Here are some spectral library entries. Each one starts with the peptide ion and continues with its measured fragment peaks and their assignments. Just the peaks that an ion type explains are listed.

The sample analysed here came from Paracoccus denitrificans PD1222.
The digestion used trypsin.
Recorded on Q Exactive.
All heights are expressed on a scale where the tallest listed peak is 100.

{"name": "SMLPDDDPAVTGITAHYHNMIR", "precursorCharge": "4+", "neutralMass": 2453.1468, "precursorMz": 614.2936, "peakList": [[169.10, 14, "internal-PA"], [173.13, 6, "internal-VT-CO"], [175.12, 23, "y1"], [185.09, 16, "internal-PD-CO"], [191.09, 86, "a2"], [201.12, 6, "internal-VT"], [213.09, 25, "internal-PD"], [219.08, 100, "b2"], [268.17, 9, "internal-PAV"], [272.16, 6, "internal-AVT"], [328.11, 29, "internal-PDD"], [332.16, 16, "b3"], [443.14, 92, "internal-PDDD"], [485.74, 17, "y7²⁺"], [533.28, 15, "y4"], [540.19, 7, "internal-PDDDP"], [571.78, 26, "y9²⁺"], [611.23, 25, "internal-PDDDPA"], [628.33, 11, "y10²⁺"], [656.83, 39, "y11²⁺"], [670.34, 32, "y5"], [698.85, 6, "y12-NH3²⁺"], [707.36, 69, "y12²⁺"], [756.89, 18, "y13²⁺"], [774.30, 8, "b7"], [792.41, 9, "y14²⁺"], [831.93, 8, "y15-H2O²⁺"], [833.41, 39, "y6"], [840.93, 41, "y15²⁺"], [942.39, 7, "b9"], [970.47, 26, "y7"], [1013.48, 10, "y18²⁺"], [1041.50, 12, "y8"], [1142.55, 21, "y9"], [1312.66, 7, "y11"], [1413.71, 10, "y12"]]}
Confidence: 99%

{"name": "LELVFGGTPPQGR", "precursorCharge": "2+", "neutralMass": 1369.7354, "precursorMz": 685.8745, "peakList": [[102.06, 3, "imm(E)"], [120.08, 9, "imm(F)"], [175.12, 4, "y1"], [185.17, 16, "internal-LV-CO"], [213.16, 9, "internal-LV"], [215.14, 21, "a2"], [219.15, 3, "internal-VF-CO"], [232.14, 3, "y2"], [243.13, 100, "b2"], [247.14, 4, "internal-VF"], [342.20, 7, "internal-ELV"], [356.22, 57, "b3"], [427.29, 6, "a4"], [455.29, 6, "b4"], [457.25, 6, "y4"], [489.27, 4, "internal-ELVF"], [537.28, 7, "y5-NH3"], [554.31, 40, "y5"], [602.35, 6, "b5"], [655.35, 5, "y6"], [712.37, 16, "y7"], [751.39, 3, "y8-H2O"], [769.40, 54, "y8"], [898.45, 5, "y9-H2O"], [916.46, 81, "y9"], [1015.53, 17, "y10"], [1128.62, 6, "y11"]]}
Confidence: 99%

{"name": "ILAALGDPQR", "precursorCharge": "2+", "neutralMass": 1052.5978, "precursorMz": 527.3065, "peakList": [[84.05, 2, "imm(Q-NH3)"], [86.10, 100, "imm(L/I)"], [101.07, 1, "imm(Q)"], [112.09, 1, "imm(R-NH3)"], [115.09, 2, "internal-AA-CO"], [143.08, 3, "internal-AA"], [157.13, 5, "internal-LA-CO"], [175.12, 9, "y1"], [185.13, 7, "internal-LA"], [199.18, 56, "a2"], [227.18, 38, "b2"], [256.17, 13, "internal-LAA"], [298.21, 18, "b3"], [341.26, 5, "a4"], [343.19, 2, "y6²⁺"], [369.25, 9, "b4"], [383.20, 5, "y3-NH3"], [400.23, 63, "y3"], [515.26, 2, "y4"], [572.28, 21, "y5"], [685.36, 15, "y6"], [756.40, 17, "y7"], [827.44, 41, "y8"], [940.52, 4, "y9"]]}
Confidence: 99%

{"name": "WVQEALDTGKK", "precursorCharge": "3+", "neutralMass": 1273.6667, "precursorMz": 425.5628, "peakList": [[88.04, 14, "imm(D)"], [101.07, 13, "imm(Q)"], [102.06, 15, "imm(E)"], [129.10, 82, "y1-H2O"], [130.09, 17, "y1-NH3"], [147.11, 28, "y1"], [157.13, 15, "internal-AL-CO"], [159.09, 100, "imm(W)"], [185.13, 8, "internal-AL"], [186.12, 43, "internal-GK"], [217.14, 9, "y4²⁺"], [228.13, 20, "internal-VQ"], [229.12, 10, "internal-LD"], [240.10, 8, "internal-QE-H2O"], [258.11, 16, "internal-QE"], [258.16, 63, "a2"], [274.66, 9, "y5²⁺"], [275.21, 8, "y2"], [286.16, 11, "b2"], [287.17, 10, "internal-TGK"], [329.15, 18, "internal-QEA"], [332.23, 19, "y3"], [397.19, 9, "b3-NH3"], [414.21, 12, "b3"], [433.28, 57, "y4"], [486.26, 20, "y9-H2O²⁺"], [486.76, 30, "y9-NH3²⁺"], [526.23, 22, "b4-NH3"], [530.29, 17, "y5-H2O"], [543.26, 15, "b4"], [548.30, 88, "y5"], [597.27, 22, "b5-NH3"], [661.39, 26, "y6"], [732.42, 20, "y7"], [861.47, 23, "y8"]]}
Confidence: 99%